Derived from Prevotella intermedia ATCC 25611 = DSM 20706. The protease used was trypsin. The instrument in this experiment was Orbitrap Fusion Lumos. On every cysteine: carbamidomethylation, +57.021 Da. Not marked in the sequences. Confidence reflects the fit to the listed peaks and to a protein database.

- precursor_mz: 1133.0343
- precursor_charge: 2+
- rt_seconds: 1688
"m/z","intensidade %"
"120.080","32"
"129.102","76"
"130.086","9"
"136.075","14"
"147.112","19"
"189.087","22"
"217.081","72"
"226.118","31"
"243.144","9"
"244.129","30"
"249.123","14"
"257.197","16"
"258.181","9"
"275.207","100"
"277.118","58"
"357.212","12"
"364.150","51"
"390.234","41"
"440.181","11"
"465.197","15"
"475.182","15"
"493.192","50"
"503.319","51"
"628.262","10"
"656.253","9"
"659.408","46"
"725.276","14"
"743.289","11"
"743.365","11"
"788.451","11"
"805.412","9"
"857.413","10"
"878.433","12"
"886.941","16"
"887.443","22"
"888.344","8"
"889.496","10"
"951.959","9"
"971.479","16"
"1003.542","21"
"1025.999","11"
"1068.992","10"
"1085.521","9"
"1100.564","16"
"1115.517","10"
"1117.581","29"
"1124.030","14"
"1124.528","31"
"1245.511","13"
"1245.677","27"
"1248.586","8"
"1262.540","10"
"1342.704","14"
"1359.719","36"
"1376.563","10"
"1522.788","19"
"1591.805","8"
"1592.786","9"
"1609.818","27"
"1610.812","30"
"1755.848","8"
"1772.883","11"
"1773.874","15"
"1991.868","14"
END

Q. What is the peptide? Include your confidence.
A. SEFEYSYNKNNTEGVIDKK [very high]

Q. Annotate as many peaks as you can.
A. 120.080 (imm F), 129.102 (y1-H2O), 130.086 (y1-NH3), 136.075 (imm Y), 147.112 (y1), 189.087 (a2), 217.081 (b2), 243.144 (int NK), 244.129 (int DK), 249.123 (int EF-CO), 257.197 (y2-H2O), 258.181 (y2-NH3), 275.207 (y2), 277.118 (int EF), 357.212 (int IDK), 364.150 (b3), 390.234 (y3), 440.181 (int FEY), 465.197 (a4), 475.182 (b4-H2O), 493.192 (b4), 503.319 (y4), 628.262 (a5), 656.253 (b5), 659.408 (y6), 725.276 (b6-H2O), 743.289 (b6), 788.451 (y7), 805.412 (y14(2+)), 878.433 (y15-NH3(2+)), 886.941 (y15(2+)), 887.443 (y15(2+) isotope), 888.344 (b7-H2O), 889.496 (y8), 1003.542 (y9), 1100.564 (y10-NH3), 1117.581 (y10), 1124.030 (precursor-H2O(2+)), 1124.528 (precursor-NH3(2+)), 1245.511 (b10-NH3), 1245.677 (y11), 1262.540 (b10), 1342.704 (y12-NH3), 1359.719 (y12), 1376.563 (b11), 1522.788 (y13), 1591.805 (y14-H2O), 1592.786 (y14-NH3), 1609.818 (y14), 1610.812 (y14 isotope), 1755.848 (y15-NH3), 1772.883 (y15), 1773.874 (y15 isotope)

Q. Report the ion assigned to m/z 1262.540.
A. mz=1262.540; ion=b10; description=the first 10 residues (SEFEYSYNKN), charge 1+

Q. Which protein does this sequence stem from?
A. Putative peptidyl-prolyl cis-trans isomerase (PIOMA14_I_1800, A0A0S3ULB6), residues 37 to 55; the same sequence is also encoded elsewhere (other genes: 10).

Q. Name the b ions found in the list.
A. b2, b3, b4, b5, b6, b10 and b11.

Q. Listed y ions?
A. y1, y2, y3, y4, y6, y7, y8, y9, y10, y11, y12, y13, y14 and y15.